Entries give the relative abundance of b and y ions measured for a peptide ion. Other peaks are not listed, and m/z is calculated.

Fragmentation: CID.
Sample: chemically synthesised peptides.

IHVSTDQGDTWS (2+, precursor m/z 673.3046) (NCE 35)
620.7833 100.00 [b11++]
1054.4800 62.01 [b10]
953.4323 34.01 [b9]
781.3839 26.00 [b7]
653.3253 20.00 [b6]
292.1292 14.00 [y2]
527.7437 12.00 [b10++]
693.2839 12.00 [y6]
565.2253 10.00 [y5]
350.2187 8.00 [b3]
838.4053 7.00 [b8]
251.1503 6.00 [b2]
437.2507 6.00 [b4]
393.1768 5.00 [y3]
538.2984 5.00 [b5]
808.3108 5.00 [y7]
996.3905 5.00 [y9]
1095.4589 5.00 [y10]
909.3585 4.00 [y8]
419.7063 2.00 [b8++]
1240.5593 2.00 [b11]
477.2198 1.00 [b9++]
508.2038 1.00 [y4]

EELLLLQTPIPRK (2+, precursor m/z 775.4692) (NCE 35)
711.4512 100.00 [y6]
952.5938 79.05 [y8]
610.4035 72.07 [y5]
839.4873 65.14 [b7]
646.4266 48.83 [y11++]
1065.6779 44.19 [y9]
400.2667 37.21 [y3]
598.3447 25.59 [b5]
372.1765 20.94 [b3]
710.9479 20.94 [y12++]
485.2606 18.60 [b4]
513.3508 18.60 [y4]
589.8846 18.60 [y10++]
702.4165 13.95 [b12++]
940.5350 11.63 [b8]
1291.8461 11.63 [y11]
1150.6718 9.30 [b10]
1178.7620 9.30 [y10]
1403.8257 9.30 [b12]
259.0925 6.98 [b2]
533.3426 6.98 [y9++]
1247.7246 6.98 [b11]
303.2139 2.33 [y2]
476.8005 2.33 [y8++]

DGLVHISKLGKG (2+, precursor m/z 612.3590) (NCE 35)
574.8430 100.00 [b11++]
554.8455 73.00 [y11++]
839.5098 48.00 [y8]
420.2585 35.01 [y8++]
589.3668 32.01 [y6]
702.4509 32.01 [y7]
469.7927 24.00 [y9++]
635.3511 22.00 [b6]
522.2671 18.99 [b5]
286.1397 17.00 [b3]
526.3348 10.00 [y10++]
374.2398 7.00 [y4]
938.5782 7.00 [y9]
1020.5837 7.00 [b10]
502.3347 6.00 [y5]
850.4781 6.00 [b8]
963.5622 6.00 [b9]
722.3832 5.00 [b7]
261.1557 4.00 [y3]
385.2082 4.00 [b4]
482.2847 3.00 [b9++]
510.7955 3.00 [b10++]
204.1343 1.00 [y2]
351.7291 1.00 [y7++]

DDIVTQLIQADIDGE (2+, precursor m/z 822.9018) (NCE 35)
747.3156 100.00 [y7]
898.4880 89.99 [b8]
860.3996 56.98 [y8]
1101.5422 56.01 [y10]
1202.5900 43.99 [y11]
973.4836 39.99 [y9]
544.2613 37.01 [b5]
785.4039 30.00 [b7]
1097.5837 30.00 [b10]
619.2570 27.00 [y6]
443.2137 23.00 [b4]
1026.5466 23.00 [b9]
672.3199 17.00 [b6]
548.2198 14.00 [y5]
344.1452 12.00 [b3]
1325.6947 11.00 [b12]
1212.6107 9.00 [b11]
433.1929 6.00 [y4]
1301.6583 6.00 [y12]
320.1089 5.00 [y3]
1440.7217 5.00 [b13]
1497.7432 2.00 [b14]

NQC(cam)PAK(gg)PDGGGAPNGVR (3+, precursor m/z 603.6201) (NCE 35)
498.7465 100.00 [y11++]
784.4060 56.01 [y9]
703.8604 31.01 [y14++]
813.3672 30.00 [b6]
783.8757 25.00 [y15++]
403.1394 20.00 [b3]
542.3045 18.99 [y5]
243.1088 14.00 [b2]
571.2293 14.00 [b5]
613.3416 9.00 [y6]
634.2778 8.00 [b12++]
513.2271 6.00 [b8++]
271.6559 5.00 [y5++]
996.4857 5.00 [y11]
455.7136 4.00 [b7++]
570.2485 4.00 [b10++]
619.8154 4.00 [y12++]
727.3846 4.00 [y8]
331.2088 3.00 [y3]
407.1872 3.00 [b6++]
655.3340 3.00 [y13++]
670.3631 3.00 [y7]
847.9050 2.00 [y16++]
899.4330 2.00 [y10]
817.8706 1.00 [b16++]
1025.4469 1.00 [b8]

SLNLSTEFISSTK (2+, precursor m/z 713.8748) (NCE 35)
999.4993 100.00 [y9]
422.2245 43.99 [y4]
912.4673 40.99 [y8]
428.2504 29.00 [b4]
613.8168 27.00 [y11++]
682.3770 24.00 [y6]
1226.6263 23.00 [y11]
811.4196 21.00 [y7]
315.1663 20.00 [b3]
335.1925 18.99 [y3]
1112.5834 18.99 [y10]
1005.5251 17.00 [b9]
535.3086 12.00 [y5]
1092.5571 12.00 [b10]
515.2824 9.00 [b5]
892.4411 5.00 [b8]
745.3727 4.00 [b7]
248.1605 3.00 [y2]
616.3301 3.00 [b6]
670.3588 2.00 [y12++]

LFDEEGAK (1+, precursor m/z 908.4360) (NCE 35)
533.2566 100.00 [y5]
648.2835 74.02 [y6]
404.2140 48.00 [y4]
762.3304 32.01 [b7]
275.1714 31.01 [y3]
795.3519 22.00 [y7]
376.1867 15.00 [b3]
634.2719 13.00 [b5]
505.2293 10.00 [b4]
691.2933 9.00 [b6]

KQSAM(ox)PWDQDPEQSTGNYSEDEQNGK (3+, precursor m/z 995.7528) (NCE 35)
891.8743 100.00 [y16++]
1212.4966 68.02 [y21++]
1203.5099 52.98 [b10]
906.3799 43.99 [y8]
960.4244 28.00 [b8]
1240.5077 26.00 [y11]
779.3356 25.00 [b13++]
1040.4392 25.00 [b18++]
1429.6052 23.00 [b12]
1070.9305 20.00 [y19++]
562.2654 18.99 [b5]
1069.4432 18.01 [y9]
1428.5874 17.00 [y13]
690.3053 16.00 [y6]
845.3975 15.00 [b7]
873.3754 15.00 [b15++]
1341.5553 14.00 [y12]
819.3479 12.00 [y7]
949.3878 10.00 [y17++]
1088.4829 10.00 [b9]
575.2784 9.00 [y5]
1286.0143 9.00 [y22++]
1391.5621 9.00 [b24++]
715.3063 8.00 [b12++]
822.8516 8.00 [b14++]
901.8862 8.00 [b16++]
958.9076 8.00 [b17++]
1183.4862 8.00 [y10]
714.7973 7.00 [y13++]
1148.4766 7.00 [b20++]
1270.5114 7.00 [b22++]
1013.4171 6.00 [y18++]
1334.5406 6.00 [b23++]
1557.6638 6.00 [b13]
446.2358 5.00 [y4]
778.8266 5.00 [y14++]
1420.0729 5.00 [b25++]
671.2813 4.00 [y12++]
415.2299 3.00 [b4]
535.2253 3.00 [y9++]
544.7451 3.00 [b9++]
602.2586 3.00 [b10++]
1083.9553 3.00 [b19++]
1782.7413 3.00 [y16]
318.1772 2.00 [y3]
592.2467 2.00 [y10++]
650.7850 2.00 [b11++]
659.3181 2.00 [b6]
843.3479 2.00 [y15++]
1556.6459 2.00 [y14]
453.6936 1.00 [y8++]
1163.9702 1.00 [y20++]
1321.5328 1.00 [y23++]

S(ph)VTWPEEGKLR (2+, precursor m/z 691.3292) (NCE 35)
828.4574 100.00 [y7]
558.2958 43.99 [y9++]
507.7720 26.00 [y8++]
607.8300 14.00 [y10++]
1014.5367 12.00 [y8]
414.7323 9.00 [y7++]
368.1217 7.00 [b3]
473.3195 7.00 [y4]
288.2030 5.00 [y2]
602.3621 5.00 [y5]
651.2538 4.00 [b5]
554.2010 3.00 [b4]
267.0740 2.00 [b2]
731.4046 2.00 [y6]
1207.5394 2.00 [b10]
416.2980 1.00 [y3]
604.2734 1.00 [b10++]
1115.5844 1.00 [y9]